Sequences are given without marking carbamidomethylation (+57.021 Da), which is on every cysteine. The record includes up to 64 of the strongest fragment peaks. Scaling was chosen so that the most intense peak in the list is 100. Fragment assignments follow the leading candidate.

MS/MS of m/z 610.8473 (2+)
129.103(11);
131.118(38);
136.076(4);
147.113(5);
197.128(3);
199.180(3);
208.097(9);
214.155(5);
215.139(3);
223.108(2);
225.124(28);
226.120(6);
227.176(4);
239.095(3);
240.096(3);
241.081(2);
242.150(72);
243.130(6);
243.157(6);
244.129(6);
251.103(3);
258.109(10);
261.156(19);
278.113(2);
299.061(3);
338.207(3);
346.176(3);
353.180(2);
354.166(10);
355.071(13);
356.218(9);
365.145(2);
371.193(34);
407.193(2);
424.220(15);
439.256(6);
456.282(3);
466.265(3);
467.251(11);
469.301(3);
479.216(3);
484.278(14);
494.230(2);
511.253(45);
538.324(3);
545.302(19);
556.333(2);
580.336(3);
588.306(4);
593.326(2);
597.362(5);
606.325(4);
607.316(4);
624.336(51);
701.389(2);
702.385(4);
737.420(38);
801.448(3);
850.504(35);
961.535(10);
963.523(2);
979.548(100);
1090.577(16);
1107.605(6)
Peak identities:
147.11: y1
261.16: y2
424.22: y3
511.25: y4
624.34: y5
737.42: y6
850.50: y7
979.55: y8
1107.61: y9
242.15: b2
371.19: b3
484.28: b4
597.36: b5
129.10: y1-H2O
244.13: y2-NH3
407.19: y3-NH3
494.23: y4-NH3
606.33: y5-H2O
607.32: y5-NH3
961.54: y8-H2O
1090.58: y9-NH3
545.30: y9-H2O^2+
225.12: b2-NH3
353.18: b3-H2O
354.17: b3-NH3
466.27: b4-H2O
467.25: b4-NH3
580.34: b5-NH3
214.16: a2
456.28: a4
199.18: internal LI-CO
223.11: internal SY-CO
227.18: internal LI
240.10: internal QE-H2O
251.10: internal SY
258.11: internal QE
278.11: internal YN
338.21: internal ELI-H2O
356.22: internal ELI
365.15: internal SYN
469.30: internal ELIL
136.08: immonium Y
Interpretation: LQELILSYNK 99%
Modifications: none | Elemental formula: C56H93N13O17 | Theoretical neutral mass: 1219.6812 Da | Precursor error: -1.0 ppm | From protein: Leucine-rich repeat-containing protein 39 (LRRC39, Q96DD0) | Species: Homo sapiens | Stretches of unproven order: none

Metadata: The sample was sourced from Homo sapiens. Digest: trypsin. These are HCD spectra.